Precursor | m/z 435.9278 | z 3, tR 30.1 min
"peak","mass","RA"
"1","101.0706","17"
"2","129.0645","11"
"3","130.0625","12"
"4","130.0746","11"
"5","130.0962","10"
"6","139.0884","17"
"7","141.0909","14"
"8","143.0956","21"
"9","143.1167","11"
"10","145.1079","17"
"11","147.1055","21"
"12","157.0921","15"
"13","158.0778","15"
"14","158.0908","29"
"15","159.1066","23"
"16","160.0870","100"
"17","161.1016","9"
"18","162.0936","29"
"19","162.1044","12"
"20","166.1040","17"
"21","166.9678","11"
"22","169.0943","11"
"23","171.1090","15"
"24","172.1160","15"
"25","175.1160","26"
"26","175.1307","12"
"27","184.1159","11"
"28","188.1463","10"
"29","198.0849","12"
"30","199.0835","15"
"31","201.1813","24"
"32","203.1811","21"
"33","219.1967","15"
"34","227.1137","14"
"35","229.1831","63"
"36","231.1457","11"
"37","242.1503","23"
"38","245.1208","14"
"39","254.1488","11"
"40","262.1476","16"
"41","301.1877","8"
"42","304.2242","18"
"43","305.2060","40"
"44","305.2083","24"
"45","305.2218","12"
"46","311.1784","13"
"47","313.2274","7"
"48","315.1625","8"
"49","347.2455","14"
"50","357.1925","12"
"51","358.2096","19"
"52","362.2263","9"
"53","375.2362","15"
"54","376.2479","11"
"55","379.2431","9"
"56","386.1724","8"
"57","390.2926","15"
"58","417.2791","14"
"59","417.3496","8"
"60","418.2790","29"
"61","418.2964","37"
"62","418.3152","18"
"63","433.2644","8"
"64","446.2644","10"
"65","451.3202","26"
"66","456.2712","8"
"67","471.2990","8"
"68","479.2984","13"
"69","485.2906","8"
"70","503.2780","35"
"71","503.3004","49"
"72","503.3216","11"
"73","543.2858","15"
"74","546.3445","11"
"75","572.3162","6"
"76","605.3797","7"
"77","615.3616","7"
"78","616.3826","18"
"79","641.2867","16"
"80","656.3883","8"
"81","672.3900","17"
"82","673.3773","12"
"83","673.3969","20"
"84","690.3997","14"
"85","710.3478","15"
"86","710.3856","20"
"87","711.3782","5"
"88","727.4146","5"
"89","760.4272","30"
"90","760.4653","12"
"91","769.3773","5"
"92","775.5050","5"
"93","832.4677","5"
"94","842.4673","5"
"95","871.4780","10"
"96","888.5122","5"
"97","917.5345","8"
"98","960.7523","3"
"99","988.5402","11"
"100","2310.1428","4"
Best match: (itraq8)-IQSGLGALSR
Est. probability: 99%
Molecular formula: C49[13C]7H100N17[15N]O17 | Monoisotopic mass: 1304.7719 Da | Mass error: -7.9 ppm | Matched intensity: 29% | Protein: Caveolae-associated protein 3 (Cavin3, Q91VJ2) | Location: 60-69 | Taxon: Mus musculus | Neutral mass: 1304.762 Da
What each peak is: 101.0706 (imm Q), 158.0908 (y1-NH3), 175.1160 (y1), 242.1503 (internal LGA), 245.1208 (y2-NH3), 254.1488 (y8^3), 262.1476 (y2), 305.2083 (cleaved tag), 315.1625 (internal SGLG), 358.2096 (y3-NH3), 375.2362 (y3), 390.2926 (a1), 418.2964 (b1), 446.2644 (y4), 485.2906 (y5-H2O), 503.3004 (y5), 546.3445 (b2), 605.3797 (a3), 615.3616 (b3-H2O), 616.3826 (y6), 672.3900 (b4-H2O), 673.3773 (b4-NH3), 673.3969 (y7), 690.3997 (b4), 760.4272 (y8), 871.4780 (y9-NH3)

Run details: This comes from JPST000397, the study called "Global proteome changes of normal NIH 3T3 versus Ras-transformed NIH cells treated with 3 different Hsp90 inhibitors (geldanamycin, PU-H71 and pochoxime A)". Sample origin: Mus musculus. The protein sample was treated with trypsin for digestion. Acquired on TripleTOF 5600.